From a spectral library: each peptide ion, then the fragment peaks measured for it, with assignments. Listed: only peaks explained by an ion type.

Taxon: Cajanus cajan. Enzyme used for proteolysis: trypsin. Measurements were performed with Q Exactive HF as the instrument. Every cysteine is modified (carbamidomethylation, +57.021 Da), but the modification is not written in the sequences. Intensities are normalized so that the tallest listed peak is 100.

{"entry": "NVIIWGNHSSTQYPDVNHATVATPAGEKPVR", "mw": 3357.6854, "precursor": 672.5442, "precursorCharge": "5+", "x": [136.076,141.102,159.091,169.097,175.119,186.124,199.180,209.103,213.087,214.118,227.175,252.109,327.202,343.202,371.239,378.721,426.197,427.248,477.771,495.209,499.334,563.256,613.347,620.330,628.377,634.295,648.867,685.399,717.396,756.435,774.415,853.488,921.481,929.991,954.537,1011.516,1025.574,1225.691,1296.729], "int": [18,24,9,21,7,100,17,4,4,45,8,6,20,6,18,7,3,52,6,4,16,3,4,7,5,6,4,31,4,27,4,74,6,22,14,5,17,16,8], "assignment": ["immonium Y","internal PA-CO","immonium W","internal PA","y1","y3^2","internal II-CO","internal HA","internal PD","b2","internal II","internal NH","b3","y6^2","y3","y7^2","internal PDVN","y8^2","y9^2","internal WGNH","y4","internal PDVNH","y12^2","y18^3","y5","internal PDVNHA","y13^2","y6","y14^2","y7","y15^2","y8","y18-NH3^2","y18^2","y9","y19^2","y10","y12","y13"]}
Posterior probability: 0.99

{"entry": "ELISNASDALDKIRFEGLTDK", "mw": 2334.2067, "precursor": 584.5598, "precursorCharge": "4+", "x": [130.086,147.113,201.123,202.082,203.066,215.139,243.134,244.129,255.108,256.093,262.139,273.119,274.103,338.207,363.187,533.291,603.846,661.358,717.895,753.420,810.932,854.447,889.967,946.985,965.496,990.507,1060.573,1078.591], "int": [15,37,8,60,9,100,35,47,9,15,30,13,27,8,16,13,10,35,15,76,39,82,39,10,10,24,10,16], "assignment": ["y1-NH3","y1","internal IS","internal SN","internal SD","a2","b2","y2-H2O","internal SNA-H2O","internal ASD-H2O","y2","internal SNA","internal ASD","b3-H2O","y3","y5","y10^2","y11^2","y12^2","y13^2","y14^2","y15^2","y16^2","y17^2","y8","y18^2","y9-H2O","y9"]}
Posterior probability: 0.99

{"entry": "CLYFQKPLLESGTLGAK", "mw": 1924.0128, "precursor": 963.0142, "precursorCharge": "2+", "x": [130.087,133.043,136.076,147.113,218.150,246.127,257.161,274.122,275.172,276.133,283.145,311.139,388.255,409.190,437.185,439.198,453.271,489.303,546.326,556.260,584.254,633.356,712.315,762.397,826.462,875.482,988.564,1067.610,1085.620,1195.703,1213.712,1324.750,1341.768,1488.841,1651.899], "int": [6,2,13,8,2,47,3,45,15,12,9,8,11,7,57,4,4,3,4,6,10,13,3,9,3,10,3,11,100,3,30,8,8,11,3], "assignment": ["y1-NH3","a1","immonium Y","y1","y2","a2","y3-H2O","b2","y3","internal FQ","internal YF-CO","internal YF","y4","a3","b3","internal YFQ","internal PLLE","y5","y6","a4","b4","y7","b5","y8","y15^2","y9","y10","y11-H2O","y11","y12-H2O","y12","y13-NH3","y13","y14","y15"]}
Posterior probability: 0.99